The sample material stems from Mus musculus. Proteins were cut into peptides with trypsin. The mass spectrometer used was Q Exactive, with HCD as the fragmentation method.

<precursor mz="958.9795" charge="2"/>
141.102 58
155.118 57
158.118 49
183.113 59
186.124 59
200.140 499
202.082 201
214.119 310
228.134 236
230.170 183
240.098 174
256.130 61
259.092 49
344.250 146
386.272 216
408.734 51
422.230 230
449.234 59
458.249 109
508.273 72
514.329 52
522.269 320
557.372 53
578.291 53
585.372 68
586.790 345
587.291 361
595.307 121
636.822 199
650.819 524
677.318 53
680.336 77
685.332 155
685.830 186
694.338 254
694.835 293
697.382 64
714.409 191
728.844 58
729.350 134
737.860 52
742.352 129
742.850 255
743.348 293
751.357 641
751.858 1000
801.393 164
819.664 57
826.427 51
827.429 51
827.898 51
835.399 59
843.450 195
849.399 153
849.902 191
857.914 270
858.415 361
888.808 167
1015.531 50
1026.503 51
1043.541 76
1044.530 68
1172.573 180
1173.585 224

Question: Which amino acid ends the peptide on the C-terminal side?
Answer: Residue: alanine (A).

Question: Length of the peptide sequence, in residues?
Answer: Residues: 15.

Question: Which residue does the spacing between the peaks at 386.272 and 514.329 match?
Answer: Peak-to-peak difference 128.057; matches glutamine (Q), residue mass 128.059.

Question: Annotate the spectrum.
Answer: 386.27 b1 +[TMT6plex]-R, 514.33 b2 +Q, 585.37 b3 +A, 714.41 b4 +E, 843.45 b5 +E, 1043.54 b7 +AE, 522.27 b7++, 1172.57 b8 +E, 586.79 b8++, 650.82 b9++ +Q, 694.34 b10++ +S, 751.36 b11++ +N, 857.91 b13++ +VN, 697.38 b4-NH3, 826.43 b5-NH3, 1026.50 b7-NH3, 685.33 b10-H2O++, 742.35 b11-H2O++, 742.85 b11-NH3++, 849.40 b13-NH3++, 557.37 a3, 1015.53 a7, 230.17 whole tag, 587.29 b8++ isotope, 685.83 b10-H2O++ isotope, 694.84 b10++ isotope, 743.35 b11-NH3++ isotope, 751.86 b11++ isotope, 827.43 b5-NH3 isotope, 849.90 b13-NH3++ isotope, 858.42 b13++ isotope, 1173.59 b8 isotope

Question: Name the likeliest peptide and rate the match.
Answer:
1. [TMT6plex]-RQAEEAEEQSNVNLA (very high)

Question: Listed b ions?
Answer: b1, b2, b3, b4, b5, b7, b8, b9, b10, b11 and b13.

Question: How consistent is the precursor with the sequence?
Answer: The expected m/z is 958.9792, making the error +0.3 ppm.

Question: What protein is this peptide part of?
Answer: Myosin-4 (Myh4, Q5SX39), residues 1884 to 1898; it is shared, with other genes numbering 1.